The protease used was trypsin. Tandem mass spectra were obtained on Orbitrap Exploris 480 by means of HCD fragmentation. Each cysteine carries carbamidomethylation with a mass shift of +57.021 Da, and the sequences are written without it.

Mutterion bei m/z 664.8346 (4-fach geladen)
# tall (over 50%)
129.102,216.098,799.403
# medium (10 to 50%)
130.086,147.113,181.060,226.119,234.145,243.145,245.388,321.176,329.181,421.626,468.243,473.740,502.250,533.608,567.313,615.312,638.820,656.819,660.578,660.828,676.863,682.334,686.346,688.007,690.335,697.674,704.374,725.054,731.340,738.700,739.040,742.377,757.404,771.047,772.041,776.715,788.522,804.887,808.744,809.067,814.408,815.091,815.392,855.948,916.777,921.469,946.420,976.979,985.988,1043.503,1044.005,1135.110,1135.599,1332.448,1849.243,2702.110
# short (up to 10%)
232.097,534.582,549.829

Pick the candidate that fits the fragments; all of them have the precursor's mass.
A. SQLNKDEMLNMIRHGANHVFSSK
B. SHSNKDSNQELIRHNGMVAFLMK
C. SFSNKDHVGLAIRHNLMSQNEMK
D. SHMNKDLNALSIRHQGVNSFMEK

Answer: A (SQLNKDEMLNMIRHGANHVFSSK).

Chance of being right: 0.99
Ion assignments: 129.10 y1-H2O, 130.09 y1-NH3, 147.11 y1, 216.10 b2, 234.15 y2, 243.15 internal NK, 321.18 y3, 329.18 b3, 468.24 y4, 473.74 y9++, 567.31 y5, 660.58 prec-NH3++++, 660.83 prec-NH3++++ 13C, 676.86 y12++, 686.35 b6, 704.37 y6, 738.70 y19+++, 739.04 y19+++ 13C, 742.38 y13++, 776.72 y20+++, 799.40 y14++, 814.41 y21+++, 815.39 b7, 855.95 y15++, 921.47 y16++, 946.42 b8, 976.98 b17++, 985.99 y17++, 1043.50 y18++, 1044.01 y18++ 13C